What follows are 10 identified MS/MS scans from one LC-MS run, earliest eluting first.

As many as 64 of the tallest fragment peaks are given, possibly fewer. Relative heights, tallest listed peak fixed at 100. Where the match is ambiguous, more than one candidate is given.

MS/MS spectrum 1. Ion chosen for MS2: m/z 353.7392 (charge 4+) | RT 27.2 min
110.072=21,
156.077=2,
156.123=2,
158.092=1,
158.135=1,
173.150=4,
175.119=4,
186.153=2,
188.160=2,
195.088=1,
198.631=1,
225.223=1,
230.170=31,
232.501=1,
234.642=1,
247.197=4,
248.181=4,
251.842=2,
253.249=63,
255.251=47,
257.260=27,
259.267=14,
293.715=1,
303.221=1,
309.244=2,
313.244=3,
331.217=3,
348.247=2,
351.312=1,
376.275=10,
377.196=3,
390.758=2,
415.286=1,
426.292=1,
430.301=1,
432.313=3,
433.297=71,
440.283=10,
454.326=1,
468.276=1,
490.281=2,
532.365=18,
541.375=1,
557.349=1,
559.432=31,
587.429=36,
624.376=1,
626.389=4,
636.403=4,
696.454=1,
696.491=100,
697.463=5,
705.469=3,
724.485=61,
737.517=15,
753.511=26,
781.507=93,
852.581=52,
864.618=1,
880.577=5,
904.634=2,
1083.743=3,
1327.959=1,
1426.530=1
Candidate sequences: {"(+229.16)-K(+229.16)HGVVGK(+229.16)": 0.99}
Labelled peaks:
ion	m/z
y1	376.275
y2	433.297
y3	532.365
b1	587.429
b2	724.485
b3	781.507
b4	880.577
y2-H2O	415.286
a1	559.432
a2	696.491
a3	753.511
a4	852.581
internal HG	195.088
H immonium	110.072
tag ion	230.170

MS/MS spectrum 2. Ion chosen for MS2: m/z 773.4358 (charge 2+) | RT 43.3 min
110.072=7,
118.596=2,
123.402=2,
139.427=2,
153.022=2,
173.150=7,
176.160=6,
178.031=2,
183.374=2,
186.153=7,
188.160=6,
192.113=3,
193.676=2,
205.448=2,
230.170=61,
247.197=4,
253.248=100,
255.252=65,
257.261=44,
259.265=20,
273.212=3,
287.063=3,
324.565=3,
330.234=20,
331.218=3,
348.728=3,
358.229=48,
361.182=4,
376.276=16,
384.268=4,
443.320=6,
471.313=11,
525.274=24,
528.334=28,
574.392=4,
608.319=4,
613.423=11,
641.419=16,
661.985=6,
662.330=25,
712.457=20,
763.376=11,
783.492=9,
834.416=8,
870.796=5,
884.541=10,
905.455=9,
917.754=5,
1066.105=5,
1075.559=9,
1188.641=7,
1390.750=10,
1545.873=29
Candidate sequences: {"[+229.1629]-QLGIAATHC[+45.9877]K[+229.1629]": 0.90}
Labelled peaks:
ion	m/z
y1	376.276
y2	525.274
y3	662.330
y4	763.376
y5	834.416
y6	905.455
y8	1075.559
y9	1188.641
b1	358.229
b2	471.313
b3	528.334
b4	641.419
b5	712.457
b6	783.492
b7	884.541
a1	330.234
a2	443.320
a4	613.423
precursor	1545.873
H immonium	110.072
tag ion	230.170

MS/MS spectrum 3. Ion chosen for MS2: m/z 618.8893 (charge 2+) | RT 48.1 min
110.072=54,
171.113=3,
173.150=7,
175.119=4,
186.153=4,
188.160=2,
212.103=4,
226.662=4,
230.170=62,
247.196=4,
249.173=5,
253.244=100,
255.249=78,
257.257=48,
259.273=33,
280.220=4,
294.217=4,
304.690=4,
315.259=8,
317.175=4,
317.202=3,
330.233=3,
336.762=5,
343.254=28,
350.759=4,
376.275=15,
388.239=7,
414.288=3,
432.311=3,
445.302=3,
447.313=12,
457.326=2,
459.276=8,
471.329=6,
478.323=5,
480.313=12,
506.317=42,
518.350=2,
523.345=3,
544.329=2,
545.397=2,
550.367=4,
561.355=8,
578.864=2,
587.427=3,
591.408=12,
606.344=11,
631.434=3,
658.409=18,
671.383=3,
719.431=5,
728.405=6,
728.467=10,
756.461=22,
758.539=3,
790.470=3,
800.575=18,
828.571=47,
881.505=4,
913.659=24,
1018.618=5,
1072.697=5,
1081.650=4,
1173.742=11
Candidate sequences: {"(+229.16)-SAAFLAAK(+229.16)": 0.90}
Labelled peaks:
ion	m/z
y1	376.275
y2	447.313
y3	518.350
y4	631.434
b1	317.202
b2	388.239
b3	459.276
b4	606.344
b5	719.431
b6	790.470
tag ion	230.170

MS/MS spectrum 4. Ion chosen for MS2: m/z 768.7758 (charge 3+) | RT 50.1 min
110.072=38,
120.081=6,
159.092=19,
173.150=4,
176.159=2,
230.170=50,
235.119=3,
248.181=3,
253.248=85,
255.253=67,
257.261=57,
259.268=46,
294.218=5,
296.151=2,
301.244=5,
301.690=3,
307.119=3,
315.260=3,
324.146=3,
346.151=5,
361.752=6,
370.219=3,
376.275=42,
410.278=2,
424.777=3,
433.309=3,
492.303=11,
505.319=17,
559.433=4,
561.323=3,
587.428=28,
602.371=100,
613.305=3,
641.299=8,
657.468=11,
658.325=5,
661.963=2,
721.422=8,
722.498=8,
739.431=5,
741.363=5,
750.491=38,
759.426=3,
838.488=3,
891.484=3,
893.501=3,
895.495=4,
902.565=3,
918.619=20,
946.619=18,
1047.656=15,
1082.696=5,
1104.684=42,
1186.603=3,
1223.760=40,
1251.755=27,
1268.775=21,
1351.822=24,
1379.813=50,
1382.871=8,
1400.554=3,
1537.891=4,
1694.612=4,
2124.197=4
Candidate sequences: {"(+229.16)-K(+229.16)YPVTGFQWHPEK(+229.16)": 0.99}
Labelled peaks:
ion	m/z
y1	376.275
y2	505.319
y3	602.371
y3++	301.690
y4	739.431
y4++	370.219
b1	587.428
b1++	294.218
b2	750.491
b4	946.619
b5	1047.656
b6	1104.684
b7	1251.755
b8	1379.813
y4-H2O	721.422
a1	559.433
a2	722.498
a4	918.619
a7	1223.760
a8	1351.822
internal HP	235.119
internal WH-CO	296.151
internal WH	324.146
H immonium	110.072
F immonium	120.081
W immonium	159.092
tag ion	230.170

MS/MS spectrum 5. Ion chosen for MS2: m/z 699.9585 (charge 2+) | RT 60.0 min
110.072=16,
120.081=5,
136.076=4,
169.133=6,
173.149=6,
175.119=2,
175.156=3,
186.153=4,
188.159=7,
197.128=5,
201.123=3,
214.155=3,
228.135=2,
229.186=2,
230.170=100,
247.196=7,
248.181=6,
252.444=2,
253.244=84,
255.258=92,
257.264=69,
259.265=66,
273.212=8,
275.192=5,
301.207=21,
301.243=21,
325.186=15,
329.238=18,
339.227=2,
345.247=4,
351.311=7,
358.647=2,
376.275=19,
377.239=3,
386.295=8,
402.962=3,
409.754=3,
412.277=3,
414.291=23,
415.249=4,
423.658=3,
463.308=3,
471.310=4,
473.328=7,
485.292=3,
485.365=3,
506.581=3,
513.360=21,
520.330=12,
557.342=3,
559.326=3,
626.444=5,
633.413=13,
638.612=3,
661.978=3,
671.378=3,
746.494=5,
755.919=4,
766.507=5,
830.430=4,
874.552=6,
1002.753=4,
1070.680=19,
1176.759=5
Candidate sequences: {"(+229.16)-VPVQILGSK(+229.16)": 0.90}
Labelled peaks:
ion	m/z
y1	376.275
y2	463.308
y3	520.330
y4	633.413
y5	746.494
y6	874.552
y8	1070.680
b1	329.238
b5	766.507
a1	301.243
tag ion	230.170

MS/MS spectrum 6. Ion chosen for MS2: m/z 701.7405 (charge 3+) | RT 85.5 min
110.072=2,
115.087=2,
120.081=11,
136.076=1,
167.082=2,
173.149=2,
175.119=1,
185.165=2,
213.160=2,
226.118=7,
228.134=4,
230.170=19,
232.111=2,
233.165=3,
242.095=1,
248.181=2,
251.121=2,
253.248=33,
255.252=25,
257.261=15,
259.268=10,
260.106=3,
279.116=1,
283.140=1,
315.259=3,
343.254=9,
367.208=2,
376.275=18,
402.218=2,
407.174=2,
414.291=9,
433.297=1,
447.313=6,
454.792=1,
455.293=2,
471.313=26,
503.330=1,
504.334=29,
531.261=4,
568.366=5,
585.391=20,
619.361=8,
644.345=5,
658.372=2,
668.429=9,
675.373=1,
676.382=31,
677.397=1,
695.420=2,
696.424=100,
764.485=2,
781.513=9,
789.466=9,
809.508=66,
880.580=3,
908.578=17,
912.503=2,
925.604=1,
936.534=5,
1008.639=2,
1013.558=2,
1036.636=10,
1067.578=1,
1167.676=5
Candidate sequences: {"(+229.16)-LAGPQLVQMFIGDGAK(+229.16)": 0.99}
Labelled peaks:
ion	m/z
y1	376.275
y2	447.313
y3	504.334
y4	619.361
y5	676.382
y6	789.466
y7	936.534
y8	1067.578
b1	343.254
b2	414.291
b3	471.313
b4	568.366
b5	696.424
b6	809.508
b7	908.578
b8	1036.636
b9	1167.676
y5-H2O	658.372
a1	315.259
a5	668.429
a6	781.513
a7	880.580
a8	1008.639
internal LV-CO	185.165
internal LV	213.160
internal PQ	226.118
internal VQ	228.134
internal QM-CO	232.111
internal MF-CO	251.121
internal QM	260.106
internal MF	279.116
internal GPQ	283.140
internal QMF	407.174
F immonium	120.081
tag ion	230.170

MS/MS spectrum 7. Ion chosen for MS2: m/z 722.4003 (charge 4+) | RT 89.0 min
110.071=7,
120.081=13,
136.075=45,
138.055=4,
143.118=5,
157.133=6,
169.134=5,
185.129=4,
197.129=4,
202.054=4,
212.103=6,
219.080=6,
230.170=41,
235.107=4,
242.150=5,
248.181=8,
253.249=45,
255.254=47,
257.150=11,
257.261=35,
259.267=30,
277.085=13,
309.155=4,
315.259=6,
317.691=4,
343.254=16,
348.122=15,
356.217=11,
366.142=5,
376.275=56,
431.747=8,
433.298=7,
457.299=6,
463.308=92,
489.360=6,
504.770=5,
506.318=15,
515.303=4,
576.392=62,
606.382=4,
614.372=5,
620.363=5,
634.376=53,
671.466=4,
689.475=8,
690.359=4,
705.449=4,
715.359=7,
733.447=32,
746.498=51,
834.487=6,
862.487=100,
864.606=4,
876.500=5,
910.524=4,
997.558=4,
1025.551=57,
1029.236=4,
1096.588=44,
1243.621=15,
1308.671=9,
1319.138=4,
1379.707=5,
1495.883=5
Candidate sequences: {"(+229.16)-LYQVEYAM(+15.99)EAIGNAGTAIGILSK(+229.16)": 0.99}
Labelled peaks:
ion	m/z
y1	376.275
y2	463.308
y3	576.392
y4	689.475
y5	746.498
b1	343.254
b2	506.318
b3	634.376
b4	733.447
b5	862.487
b6	1025.551
b7	1096.588
b8	1243.621
y4-H2O	671.466
y7-NH3++	457.299
b9-CH4SO	1308.671
b10-CH4SO	1379.707
a1	315.259
a3	606.382
a4	705.449
a5	834.487
a6	997.558
internal AI-CO	157.133
internal AI	185.129
internal AM(+15.99)	219.080
internal YA	235.107
internal AIG	242.150
internal M(+15.99)E	277.085
internal AM(+15.99)E	348.122
Y immonium	136.075
tag ion	230.170

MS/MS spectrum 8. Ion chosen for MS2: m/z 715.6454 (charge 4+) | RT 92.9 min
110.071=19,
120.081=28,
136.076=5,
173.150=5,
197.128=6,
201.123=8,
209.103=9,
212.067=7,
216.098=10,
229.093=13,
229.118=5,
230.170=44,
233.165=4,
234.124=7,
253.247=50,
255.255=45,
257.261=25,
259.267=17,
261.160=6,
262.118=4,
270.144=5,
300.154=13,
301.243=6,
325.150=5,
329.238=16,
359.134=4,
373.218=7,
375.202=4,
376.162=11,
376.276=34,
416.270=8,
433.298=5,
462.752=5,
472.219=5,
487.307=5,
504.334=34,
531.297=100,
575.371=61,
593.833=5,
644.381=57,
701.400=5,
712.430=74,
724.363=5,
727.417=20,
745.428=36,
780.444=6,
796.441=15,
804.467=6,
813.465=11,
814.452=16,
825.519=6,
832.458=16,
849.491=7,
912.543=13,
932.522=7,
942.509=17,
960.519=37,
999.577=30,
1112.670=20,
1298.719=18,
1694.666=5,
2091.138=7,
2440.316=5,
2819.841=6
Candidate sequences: {"(+229.16)-VSDLTSQINNFLADISSLHAQK(+229.16)": 0.99}
Labelled peaks:
ion	m/z
y1	376.276
y2	504.334
y3	575.371
y4	712.430
y5	825.519
y6	912.543
y7	999.577
y8	1112.670
y10	1298.719
b1	329.238
b2	416.270
b3	531.297
b4	644.381
b5	745.428
b6	832.458
b7	960.519
y2-NH3	487.307
b5-H2O	727.417
b6-H2O	814.452
b7-H2O	942.509
a1	301.243
a6	804.467
a7	932.522
internal IS	201.123
internal HA	209.103
internal SQ	216.098
internal NN	229.093
internal DL	229.118
internal FL-CO	233.165
internal NF-CO	234.124
internal FL	261.160
internal NF	262.118
internal LAD	300.154
internal NFL	375.202
internal NNF	376.162
H immonium	110.071
F immonium	120.081
tag ion	230.170

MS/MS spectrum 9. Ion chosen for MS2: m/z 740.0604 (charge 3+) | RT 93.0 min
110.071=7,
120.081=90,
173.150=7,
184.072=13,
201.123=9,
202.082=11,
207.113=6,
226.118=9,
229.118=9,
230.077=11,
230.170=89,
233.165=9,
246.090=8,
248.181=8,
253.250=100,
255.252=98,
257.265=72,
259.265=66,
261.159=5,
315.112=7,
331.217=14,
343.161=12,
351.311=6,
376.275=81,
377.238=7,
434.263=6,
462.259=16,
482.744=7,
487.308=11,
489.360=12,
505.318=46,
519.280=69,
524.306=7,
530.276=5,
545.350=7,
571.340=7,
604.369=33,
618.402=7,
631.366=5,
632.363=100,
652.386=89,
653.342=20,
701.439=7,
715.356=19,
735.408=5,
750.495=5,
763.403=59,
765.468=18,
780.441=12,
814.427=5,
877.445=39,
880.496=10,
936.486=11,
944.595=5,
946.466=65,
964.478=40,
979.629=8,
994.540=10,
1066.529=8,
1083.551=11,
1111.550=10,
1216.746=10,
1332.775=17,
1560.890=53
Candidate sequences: {"(+229.16)-TMGIMNSFINDIFEK(+229.16)": 0.99}
Labelled peaks:
ion	m/z
y1	376.275
y2	505.318
y3	652.386
y4	765.468
y5	880.496
y6	994.540
b1	331.217
b2	462.259
b3	519.280
b4	632.363
b5	763.403
b6	877.445
b7	964.478
b8	1111.550
y2-H2O	487.308
b7-H2O	946.466
a2	434.263
a4	604.369
a5	735.408
a7	936.486
a8	1083.551
internal NS-H2O	184.072
internal DI-CO	201.123
internal NS	202.082
internal DI	229.118
internal ND	230.077
internal FI-CO	233.165
internal MN	246.090
internal FI	261.159
internal IND	343.161
F immonium	120.081
tag ion	230.170

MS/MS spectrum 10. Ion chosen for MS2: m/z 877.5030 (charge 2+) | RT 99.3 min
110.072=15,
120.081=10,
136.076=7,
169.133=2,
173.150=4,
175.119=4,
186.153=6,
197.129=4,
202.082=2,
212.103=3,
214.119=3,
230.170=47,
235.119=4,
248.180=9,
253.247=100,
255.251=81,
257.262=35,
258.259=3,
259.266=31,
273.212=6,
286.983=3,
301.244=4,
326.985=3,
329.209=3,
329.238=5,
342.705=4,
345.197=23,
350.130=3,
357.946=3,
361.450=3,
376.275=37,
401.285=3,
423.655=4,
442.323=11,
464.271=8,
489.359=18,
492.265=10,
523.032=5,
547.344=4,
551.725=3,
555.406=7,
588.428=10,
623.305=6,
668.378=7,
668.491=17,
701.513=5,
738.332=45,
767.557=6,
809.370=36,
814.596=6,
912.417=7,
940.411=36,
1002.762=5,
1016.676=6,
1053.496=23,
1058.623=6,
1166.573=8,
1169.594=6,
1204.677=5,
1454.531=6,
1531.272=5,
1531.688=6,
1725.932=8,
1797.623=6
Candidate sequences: {"(+229.16)-DFMDAMLLVLK(+229.16)": 0.99}
Labelled peaks:
ion	m/z
y1	376.275
y2	489.359
y3	588.428
y4	701.513
y5	814.596
y7	1016.676
b1	345.197
b2	492.265
b3	623.305
b4	738.332
b5	809.370
b6	940.411
b7	1053.496
b8	1166.573
a2	464.271
a6	912.417
F immonium	120.081
tag ion	230.170

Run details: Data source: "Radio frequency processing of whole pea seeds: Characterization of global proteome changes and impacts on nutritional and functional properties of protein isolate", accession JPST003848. Organism of origin: Lathyrus oleraceus subsp. oleraceus. Sample conditions: material: seed protein isolate. The protein sample was treated with trypsin for digestion. What were the spectra measured on? Q Exactive.